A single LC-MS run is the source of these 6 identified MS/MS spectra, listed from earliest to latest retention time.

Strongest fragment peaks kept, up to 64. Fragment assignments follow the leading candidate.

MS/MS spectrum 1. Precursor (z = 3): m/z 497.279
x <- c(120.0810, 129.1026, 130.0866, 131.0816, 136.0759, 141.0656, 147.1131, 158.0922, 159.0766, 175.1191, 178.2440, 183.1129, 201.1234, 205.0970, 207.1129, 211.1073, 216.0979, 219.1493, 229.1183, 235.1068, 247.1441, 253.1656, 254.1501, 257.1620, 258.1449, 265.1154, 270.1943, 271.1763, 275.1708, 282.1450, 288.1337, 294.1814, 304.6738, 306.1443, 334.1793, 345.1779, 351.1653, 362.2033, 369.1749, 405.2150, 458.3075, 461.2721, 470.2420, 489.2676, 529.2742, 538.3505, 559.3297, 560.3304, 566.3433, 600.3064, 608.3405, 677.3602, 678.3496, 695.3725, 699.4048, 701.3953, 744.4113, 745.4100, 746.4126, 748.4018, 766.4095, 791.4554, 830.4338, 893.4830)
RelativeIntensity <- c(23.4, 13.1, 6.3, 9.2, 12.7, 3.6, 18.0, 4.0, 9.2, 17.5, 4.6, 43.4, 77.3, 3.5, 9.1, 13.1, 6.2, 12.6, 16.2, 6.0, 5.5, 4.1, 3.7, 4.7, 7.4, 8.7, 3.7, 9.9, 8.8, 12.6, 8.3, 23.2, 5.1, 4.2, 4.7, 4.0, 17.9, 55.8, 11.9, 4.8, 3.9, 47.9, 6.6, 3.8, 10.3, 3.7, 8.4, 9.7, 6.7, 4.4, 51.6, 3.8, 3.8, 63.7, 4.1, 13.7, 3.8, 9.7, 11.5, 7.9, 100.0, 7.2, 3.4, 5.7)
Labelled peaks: {"y1 +R": 175.12, "y5": 529.27, "y6 +A": 600.31, "b6": 566.34, "b9 +PAG": 791.46, "y1-NH3": 158.09, "y9-H2O^2+": 405.22, "a6": 538.35}
Peptide candidates:
1. ARPGAIPAGVAPEAGR - 0.90
Modifications: none
Calculated mass: 1488.8161 Da
Further peaks fit a co-eluting peptide: EVASFVSQK/2 at m/z 497.76, with y1 147.11, b2 229.12, y2 275.17, y3 362.20, y4 461.27, y5 608.34, y6 695.37, y7 766.41

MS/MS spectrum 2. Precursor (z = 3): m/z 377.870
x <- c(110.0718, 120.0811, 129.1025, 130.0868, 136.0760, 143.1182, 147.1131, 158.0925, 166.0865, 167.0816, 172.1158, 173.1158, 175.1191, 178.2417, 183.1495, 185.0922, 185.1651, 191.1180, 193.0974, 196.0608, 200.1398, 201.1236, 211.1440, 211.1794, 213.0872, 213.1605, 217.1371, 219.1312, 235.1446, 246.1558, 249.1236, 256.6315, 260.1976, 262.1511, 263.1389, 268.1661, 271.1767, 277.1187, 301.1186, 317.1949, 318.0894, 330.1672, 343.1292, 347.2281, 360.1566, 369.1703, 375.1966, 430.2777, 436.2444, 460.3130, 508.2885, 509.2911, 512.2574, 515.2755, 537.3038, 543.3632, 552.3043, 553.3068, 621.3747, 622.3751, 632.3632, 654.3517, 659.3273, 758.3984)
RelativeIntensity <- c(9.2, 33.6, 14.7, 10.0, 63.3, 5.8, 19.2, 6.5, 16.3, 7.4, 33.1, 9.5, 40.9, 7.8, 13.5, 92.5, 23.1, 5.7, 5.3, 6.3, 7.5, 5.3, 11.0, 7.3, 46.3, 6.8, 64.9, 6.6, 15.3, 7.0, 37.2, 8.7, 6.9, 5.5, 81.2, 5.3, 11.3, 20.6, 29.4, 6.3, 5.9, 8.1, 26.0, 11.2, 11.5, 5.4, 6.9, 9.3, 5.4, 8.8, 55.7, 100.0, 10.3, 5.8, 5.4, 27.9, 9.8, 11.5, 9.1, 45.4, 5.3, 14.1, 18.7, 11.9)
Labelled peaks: {"y1 +R": 175.12, "y2 +A": 246.16, "y3 +E": 375.20, "y4 +H": 512.26, "y4^2+": 256.63, "y5 +F": 659.33, "y5^2+": 330.17, "y6 +V": 758.40, "y7^2+ +L": 436.24, "y1-NH3": 158.09, "Imm-H": 110.07, "Imm-F": 120.08, "Imm-Y": 136.08}
Peptide candidates:
1. YPLVFHEAR - 0.99
Modifications: none
Calculated mass: 1130.5873 Da

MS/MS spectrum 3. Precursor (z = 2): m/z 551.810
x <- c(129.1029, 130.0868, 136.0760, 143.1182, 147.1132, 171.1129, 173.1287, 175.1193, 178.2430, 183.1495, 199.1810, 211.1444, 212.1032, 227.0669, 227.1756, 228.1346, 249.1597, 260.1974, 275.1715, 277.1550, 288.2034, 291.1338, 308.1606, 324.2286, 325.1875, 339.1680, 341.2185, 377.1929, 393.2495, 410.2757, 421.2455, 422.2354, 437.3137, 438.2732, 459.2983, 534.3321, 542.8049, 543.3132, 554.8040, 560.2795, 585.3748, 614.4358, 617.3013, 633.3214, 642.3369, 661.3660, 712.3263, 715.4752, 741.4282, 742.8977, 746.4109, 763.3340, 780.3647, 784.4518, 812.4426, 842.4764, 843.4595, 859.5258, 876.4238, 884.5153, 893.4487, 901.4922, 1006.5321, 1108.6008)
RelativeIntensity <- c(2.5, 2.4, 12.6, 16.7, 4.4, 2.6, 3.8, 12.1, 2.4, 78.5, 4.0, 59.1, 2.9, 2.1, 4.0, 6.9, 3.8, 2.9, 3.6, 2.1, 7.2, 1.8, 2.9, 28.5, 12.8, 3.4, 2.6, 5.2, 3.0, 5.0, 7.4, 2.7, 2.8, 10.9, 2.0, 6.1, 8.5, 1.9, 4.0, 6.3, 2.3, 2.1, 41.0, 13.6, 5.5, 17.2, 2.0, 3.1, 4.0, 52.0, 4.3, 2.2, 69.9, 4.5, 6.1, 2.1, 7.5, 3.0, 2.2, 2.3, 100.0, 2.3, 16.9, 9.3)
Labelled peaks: {"y1 +K": 147.11, "y2 +L": 260.20, "y6": 715.48, "y8 +GS": 859.53, "y1-H2O": 129.10, "y1-NH3": 130.09, "b2-NH3": 227.07, "b7-H2O": 712.33, "prec-H2O^2+": 542.80}
Peptide candidates:
1. QDGSTLQLLK - 0.90
Modifications: none
Calculated mass: 1101.6030 Da
Further peaks fit a co-eluting peptide: GLYGRPPAPISEEIR/3 at m/z 552.30, with b2 171.11, y1 175.12, y2 288.20, y5 633.32, y6 746.41, b8 812.44, y7 843.46, y10 1108.60

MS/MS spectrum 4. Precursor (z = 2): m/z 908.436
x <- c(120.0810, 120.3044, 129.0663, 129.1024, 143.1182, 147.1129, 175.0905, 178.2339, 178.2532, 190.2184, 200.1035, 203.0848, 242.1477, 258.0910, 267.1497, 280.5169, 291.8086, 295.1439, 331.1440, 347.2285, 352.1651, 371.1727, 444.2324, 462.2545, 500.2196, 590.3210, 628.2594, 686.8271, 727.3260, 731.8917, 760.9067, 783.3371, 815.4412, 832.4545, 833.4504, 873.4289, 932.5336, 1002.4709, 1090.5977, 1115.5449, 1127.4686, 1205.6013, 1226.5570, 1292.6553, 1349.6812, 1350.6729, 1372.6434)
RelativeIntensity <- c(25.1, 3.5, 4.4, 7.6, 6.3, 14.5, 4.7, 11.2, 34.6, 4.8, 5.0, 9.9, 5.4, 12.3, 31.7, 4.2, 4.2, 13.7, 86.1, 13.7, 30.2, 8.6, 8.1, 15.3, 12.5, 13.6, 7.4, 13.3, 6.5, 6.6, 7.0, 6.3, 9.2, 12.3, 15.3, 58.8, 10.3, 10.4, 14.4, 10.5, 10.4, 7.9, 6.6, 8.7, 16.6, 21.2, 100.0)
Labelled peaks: {"y1 +K": 147.11, "y5": 590.32, "y8 +PAD": 873.43, "y9 +E": 1002.47, "y10 +L": 1115.54, "y12 +PC(+57.02)": 1372.64, "y12^2+": 686.83, "b2 +MA": 203.08, "b3 +Q": 331.14, "b4 +I": 444.23, "b11": 1226.56, "y1-H2O": 129.10, "a2": 175.09, "int. AQ": 200.10, "int. PC(+57.02)": 258.09, "int. IPC(+57.02)": 371.17, "int. PC(+57.02)LE": 500.22, "int. PADSQE": 628.26}
Peptide candidates:
1. MAQIPC(+57.02)LEPADSQEVK - 0.99
Modifications: carbamidomethylation on C6
Calculated mass: 1814.8543 Da

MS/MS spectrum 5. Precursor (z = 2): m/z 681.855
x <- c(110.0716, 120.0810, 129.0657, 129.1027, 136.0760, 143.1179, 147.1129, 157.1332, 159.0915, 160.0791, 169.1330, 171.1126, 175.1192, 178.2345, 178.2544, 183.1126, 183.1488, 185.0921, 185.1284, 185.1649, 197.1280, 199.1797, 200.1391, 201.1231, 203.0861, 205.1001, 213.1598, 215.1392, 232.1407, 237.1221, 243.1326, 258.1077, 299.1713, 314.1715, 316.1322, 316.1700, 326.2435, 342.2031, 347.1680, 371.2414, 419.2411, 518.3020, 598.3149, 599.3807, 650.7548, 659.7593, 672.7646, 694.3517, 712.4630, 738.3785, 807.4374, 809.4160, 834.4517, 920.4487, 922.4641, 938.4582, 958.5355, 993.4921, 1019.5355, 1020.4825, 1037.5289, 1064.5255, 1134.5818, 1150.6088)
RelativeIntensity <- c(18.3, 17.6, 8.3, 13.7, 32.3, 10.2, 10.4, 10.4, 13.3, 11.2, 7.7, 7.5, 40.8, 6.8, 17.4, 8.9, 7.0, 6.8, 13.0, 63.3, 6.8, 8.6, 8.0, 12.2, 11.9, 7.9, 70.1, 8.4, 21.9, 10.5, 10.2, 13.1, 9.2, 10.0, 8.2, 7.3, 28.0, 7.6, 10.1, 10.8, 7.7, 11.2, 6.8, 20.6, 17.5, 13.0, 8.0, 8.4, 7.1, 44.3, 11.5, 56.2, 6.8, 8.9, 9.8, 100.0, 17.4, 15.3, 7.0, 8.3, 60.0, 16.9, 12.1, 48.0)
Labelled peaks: {"y1 +K": 147.11, "y5": 599.38, "y6 +L": 712.46, "y8 +DM": 958.54, "y1-H2O": 129.10, "b3-H2O": 316.13, "a2": 205.10}
Peptide candidates:
1. MTTADMLPIIEK - 0.90
Modifications: none
Calculated mass: 1361.6935 Da
Further peaks fit a co-eluting peptide: VLLVEAGYTLER/2 at m/z 681.89, with y1 175.12, b2 213.16, b3 326.24, y6 738.38, y7 809.42, y8 938.46, y9 1037.53, y10 1150.61

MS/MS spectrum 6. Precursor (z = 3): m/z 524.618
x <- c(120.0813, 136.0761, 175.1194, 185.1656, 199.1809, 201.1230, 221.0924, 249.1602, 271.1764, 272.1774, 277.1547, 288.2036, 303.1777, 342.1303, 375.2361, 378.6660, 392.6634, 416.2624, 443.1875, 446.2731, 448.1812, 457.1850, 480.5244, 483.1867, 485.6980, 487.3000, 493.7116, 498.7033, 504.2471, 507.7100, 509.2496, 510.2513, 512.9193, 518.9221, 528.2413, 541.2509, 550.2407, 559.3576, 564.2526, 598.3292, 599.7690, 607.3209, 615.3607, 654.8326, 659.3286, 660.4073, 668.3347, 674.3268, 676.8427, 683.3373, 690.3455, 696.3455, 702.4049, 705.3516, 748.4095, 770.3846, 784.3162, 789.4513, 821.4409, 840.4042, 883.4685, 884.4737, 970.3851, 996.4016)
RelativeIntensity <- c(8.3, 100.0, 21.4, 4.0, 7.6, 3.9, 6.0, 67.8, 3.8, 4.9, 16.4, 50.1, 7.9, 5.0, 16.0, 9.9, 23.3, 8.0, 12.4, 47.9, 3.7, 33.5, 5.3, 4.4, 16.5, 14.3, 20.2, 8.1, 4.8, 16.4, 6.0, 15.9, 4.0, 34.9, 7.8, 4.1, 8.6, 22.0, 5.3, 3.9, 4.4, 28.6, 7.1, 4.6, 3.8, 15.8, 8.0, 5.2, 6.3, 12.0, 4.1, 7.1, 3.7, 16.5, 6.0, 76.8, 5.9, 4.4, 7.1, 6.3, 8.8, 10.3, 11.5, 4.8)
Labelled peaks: {"y1 +R": 175.12, "y3 +AG": 303.18, "y4 +I": 416.26, "y5 +A": 487.30, "y6 +Q": 615.36, "y6-NH3": 598.33, "b7-H2O": 840.40, "Imm-F": 120.08}
Peptide candidates:
1. FDFHPLTVQAIAGR - 0.90
Modifications: none
Calculated mass: 1570.8256 Da

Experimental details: Species of origin: Moorella thermoacetica ATCC 39073. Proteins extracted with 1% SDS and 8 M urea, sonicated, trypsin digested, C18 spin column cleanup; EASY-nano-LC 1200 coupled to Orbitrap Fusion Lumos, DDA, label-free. The sample: strain: ATCC 39073. Proteins were proteolysed with trypsin. The measurements used Orbitrap Fusion Lumos as the mass spectrometer and HCD for fragmentation.